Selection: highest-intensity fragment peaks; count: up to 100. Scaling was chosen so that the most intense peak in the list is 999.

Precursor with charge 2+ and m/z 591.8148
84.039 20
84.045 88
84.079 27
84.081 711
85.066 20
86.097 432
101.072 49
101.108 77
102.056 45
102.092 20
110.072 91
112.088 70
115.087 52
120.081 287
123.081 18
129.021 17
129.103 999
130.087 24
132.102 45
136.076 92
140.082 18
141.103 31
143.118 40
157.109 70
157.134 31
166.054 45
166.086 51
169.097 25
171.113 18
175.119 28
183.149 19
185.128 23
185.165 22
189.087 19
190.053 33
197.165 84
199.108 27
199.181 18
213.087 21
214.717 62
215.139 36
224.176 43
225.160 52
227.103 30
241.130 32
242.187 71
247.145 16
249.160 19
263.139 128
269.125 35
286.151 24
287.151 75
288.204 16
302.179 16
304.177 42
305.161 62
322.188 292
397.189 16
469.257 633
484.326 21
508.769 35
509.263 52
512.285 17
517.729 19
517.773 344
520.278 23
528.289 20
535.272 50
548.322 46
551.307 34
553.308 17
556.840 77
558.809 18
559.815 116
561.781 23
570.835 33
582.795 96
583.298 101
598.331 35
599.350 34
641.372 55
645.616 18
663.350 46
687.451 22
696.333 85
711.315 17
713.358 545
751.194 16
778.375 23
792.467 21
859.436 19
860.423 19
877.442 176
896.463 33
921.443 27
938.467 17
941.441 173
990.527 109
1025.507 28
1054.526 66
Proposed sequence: KLYDDM(+15.99)IRL (99%)
Modifications: oxidation on M6 | Elemental formula: C52H87N13O16S | Error: +3.0 ppm | Cleavages seen: 7 of 8 | Protein: Intraflagellar transport protein 172 homolog (IFT172, Q9UG01) | Organism: Homo sapiens | Measured neutral mass: 1181.615 Da | Order not fixed by the main ion series: M6-I7
Peak identities: imm K-NH3 (84.081), imm L/I (86.097), a1 (101.108), imm R-NH3 (112.088), y1 (132.102), imm Y (136.076), b2-H2O (224.176), b2-NH3 (225.160), b2 (242.187), y2 (288.204), y4-CH4SO (484.326), b4 (520.278), y4 (548.322), parent-CH4SO(2+) (559.815), parent-NH3(2+) (583.298), y5-CH4SO (599.350), y5 (663.350), y6 (778.375), y7-CH4SO (877.442), y7 (941.441), y8-CH4SO (990.527), y8 (1054.526)

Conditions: Origin (species): Homo sapiens. Conditions of this sample: strain: HAP1; material: cultured cells; extract: HLA class I immunopeptides (W6/32 immunoprecipitation). Keep in mind that nobody digested this sample with a protease before measuring it. Tandem mass spectra were obtained on Q Exactive HF by means of HCD fragmentation.